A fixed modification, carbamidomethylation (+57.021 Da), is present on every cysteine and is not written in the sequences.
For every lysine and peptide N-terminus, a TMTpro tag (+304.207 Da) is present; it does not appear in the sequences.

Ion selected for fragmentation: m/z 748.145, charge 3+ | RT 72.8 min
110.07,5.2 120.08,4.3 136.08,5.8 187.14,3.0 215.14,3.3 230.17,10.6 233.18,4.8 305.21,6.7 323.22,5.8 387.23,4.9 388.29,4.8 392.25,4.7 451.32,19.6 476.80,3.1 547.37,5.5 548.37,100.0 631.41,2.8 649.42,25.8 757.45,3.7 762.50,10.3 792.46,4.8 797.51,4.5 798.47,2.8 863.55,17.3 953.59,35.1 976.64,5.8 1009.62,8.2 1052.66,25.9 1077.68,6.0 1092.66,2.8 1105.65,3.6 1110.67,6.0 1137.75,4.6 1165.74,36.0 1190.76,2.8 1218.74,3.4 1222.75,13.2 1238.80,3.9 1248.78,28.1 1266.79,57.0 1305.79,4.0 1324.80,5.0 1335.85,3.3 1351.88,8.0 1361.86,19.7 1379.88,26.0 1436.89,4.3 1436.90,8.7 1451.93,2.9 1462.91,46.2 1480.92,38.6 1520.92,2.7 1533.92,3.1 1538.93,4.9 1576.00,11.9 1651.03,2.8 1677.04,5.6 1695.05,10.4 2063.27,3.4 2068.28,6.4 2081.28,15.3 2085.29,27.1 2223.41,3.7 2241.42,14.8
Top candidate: TKDVLTITLTPK (99%)
Intensity explained: 72%
Cleavages seen: 9 of 11
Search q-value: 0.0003
Order taken from the database: T1-D3
Peak annotations: y1+ at 451.32; y2+ at 548.37; y3+ at 649.42; y4+ at 762.50; y5+ at 863.55; y6+ at 976.64; y7+ at 1077.68; y8+ at 1190.76; b3+ at 953.59; b4+ at 1052.66; b5+ at 1165.74; b6+ at 1266.79; b7+ at 1379.88; b8+ at 1480.92; b9++ at 797.51; b10+ at 1695.05; y3-H2O+ at 631.41; b6-H2O+ at 1248.78; b7-H2O+ at 1361.86; b8-H2O+ at 1462.91; b9-H2O+ at 1576.00; b10-H2O+ at 1677.04; a5+ at 1137.75; a6+ at 1238.80; a7+ at 1351.88; int(LT-CO) at 187.14; int(LT) at 215.14; whole tag at 305.21

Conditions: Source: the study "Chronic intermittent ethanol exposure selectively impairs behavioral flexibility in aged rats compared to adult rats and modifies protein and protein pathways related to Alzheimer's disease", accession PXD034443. Sample origin: Rattus norvegicus. Conditions of this sample: material: hippocampus; time: young adult (8 weeks old at start); tmt mix: ethanol gavage and water gavage rats; fraction: 20. Proteolysis was carried out with trypsin. Instrument | Q Exactive HF.